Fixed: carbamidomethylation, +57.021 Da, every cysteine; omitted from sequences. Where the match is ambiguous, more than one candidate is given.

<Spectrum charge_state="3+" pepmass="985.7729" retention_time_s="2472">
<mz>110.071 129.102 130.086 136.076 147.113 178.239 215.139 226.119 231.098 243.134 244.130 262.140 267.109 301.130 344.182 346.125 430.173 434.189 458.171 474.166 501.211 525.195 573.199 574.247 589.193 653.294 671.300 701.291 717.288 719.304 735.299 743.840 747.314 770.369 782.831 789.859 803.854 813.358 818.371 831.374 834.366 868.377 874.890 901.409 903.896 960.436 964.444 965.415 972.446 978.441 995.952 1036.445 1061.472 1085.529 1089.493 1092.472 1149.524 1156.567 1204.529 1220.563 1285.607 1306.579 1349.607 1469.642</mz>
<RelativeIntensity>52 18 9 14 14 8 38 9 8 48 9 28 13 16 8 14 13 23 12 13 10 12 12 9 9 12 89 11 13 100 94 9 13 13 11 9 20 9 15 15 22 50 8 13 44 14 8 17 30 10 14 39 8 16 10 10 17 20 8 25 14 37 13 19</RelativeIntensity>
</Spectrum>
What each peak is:
147.113  y1 +K
262.140  y2 +D
434.189  y4 +GD
735.299  y7 +PGM[Oxidation]
834.366  y8 +V
965.415  y9 +M
1036.445  y10 +A
1149.524  y11 +I
1220.563  y12 +A
1349.607  y13 +E
743.840  y14(2+) +H
243.134  b2 +IE
344.182  b3 +T
831.374  b7
978.441  b8 +F
1306.579  b11 +NVD
1469.642  b12 +Y
803.854  b13(2+) +H
868.377  b14(2+) +E
903.896  b15(2+) +A
960.436  b16(2+) +I
995.952  b17(2+) +A
1061.472  b18(2+) +M
129.102  y1-H2O
130.086  y1-NH3
244.130  y2-H2O
574.247  y6-CH4SO
671.300  y7-CH4SO
717.288  y7-H2O
770.369  y8-CH4SO
901.409  y9-CH4SO
972.446  y10-CH4SO
1085.529  y11-CH4SO
1156.567  y12-CH4SO
1285.607  y13-CH4SO
813.358  b7-H2O
215.139  a2
964.444  parent-CH4SO(3+)
231.098  internal ET
267.109  internal HE
301.130  internal YH
346.125  internal TED
430.173  internal YHE
474.166  internal PGM[Oxidation]GD
501.211  internal YHEA
589.193  internal PGM[Oxidation]GDD
110.071  Imm-H
136.076  Imm-Y
Peptide: IETEDKDFNVDYHEAIAMVPGM[Oxidation]GDDK [fairly high, 90%]; else IETEDKDFNVDYHEAIAM[Oxidation]VPGMGDDK [very low, 10%]
Mods: oxidation on M22 | Chemical formula: C126H191N31O47S2 | Theoretical neutral mass: 2954.2950 Da | Precursor error: +0.6 ppm | Share of listed intensity explained: 80% | Bond coverage: 16 of 25 | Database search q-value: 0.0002 | From protein: Protein GrpE (grpE, A0A1P8JL45) | Residues: 147-172 | Species: Prevotella intermedia

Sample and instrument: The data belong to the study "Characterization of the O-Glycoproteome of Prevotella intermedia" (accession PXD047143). Species: Prevotella intermedia ATCC 25611 = DSM 20706. Experimental condition: strain: ATCC 25611. Peptides were generated by digestion with trypsin. Spectra were acquired by HCD fragmentation; the instrument was Orbitrap Fusion Lumos.